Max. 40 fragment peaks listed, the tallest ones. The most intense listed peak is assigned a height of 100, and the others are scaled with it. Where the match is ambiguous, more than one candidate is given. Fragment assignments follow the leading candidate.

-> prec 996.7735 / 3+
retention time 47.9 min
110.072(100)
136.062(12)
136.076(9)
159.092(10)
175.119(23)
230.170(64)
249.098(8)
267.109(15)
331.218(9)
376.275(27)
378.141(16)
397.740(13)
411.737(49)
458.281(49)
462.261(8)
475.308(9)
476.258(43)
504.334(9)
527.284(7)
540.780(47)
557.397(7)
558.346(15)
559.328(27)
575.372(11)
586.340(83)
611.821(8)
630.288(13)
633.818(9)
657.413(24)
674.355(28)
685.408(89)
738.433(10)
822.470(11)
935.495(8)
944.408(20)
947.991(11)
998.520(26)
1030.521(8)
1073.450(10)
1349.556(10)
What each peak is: Imm-H = 110.072, Imm-Y = 136.076, Imm-W = 159.092, y1 = 175.119, cleaved tag = 230.170, int HE-H2O = 249.098, int HE = 267.109, b4(2+) = 411.737, b1 = 458.281, b5(2+) = 476.258, b6(2+) = 540.780, a2 = 558.346, b2 = 586.340, y4 = 630.288, b7(2+) = 633.818, a3 = 657.413, b3 = 685.408, b4 = 822.470, y7 = 944.408, y8 = 1073.450, y10 = 1349.556
Top candidate: [TMT6plex]-K[Succinyl]QVHEEWEEDFEEGQEYYER (confidence 0.90)
Modified residues: a TMT 6/10/11-plex tag on the N-terminus and succinylation on K1; Molecular formula: C129[13C]4H183N30[15N]O48; Backbone bonds with an ion: 12 of 19; Species: Mus musculus; Order taken from the database: E8-D10, F11-E12, G14-E16, Y17-E19

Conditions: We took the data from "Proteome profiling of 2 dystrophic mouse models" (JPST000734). Biological source: Mus musculus. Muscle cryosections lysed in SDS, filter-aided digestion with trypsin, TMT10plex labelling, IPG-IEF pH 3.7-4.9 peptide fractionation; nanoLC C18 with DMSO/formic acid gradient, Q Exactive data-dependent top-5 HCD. Recorded for this sample: strain: C57BL/6 background; material: tibialis anterior muscle; health: mixed: healthy and Duchenne muscular dystrophy models; time: 16 weeks of age; multiplexed genotypes: wild type, mdx, mdx52 (3 mice each); fraction: IEF fraction 11. Enzymatic digestion was performed using trypsin. The instrument was Q Exactive, and the fragmentation method was HCD.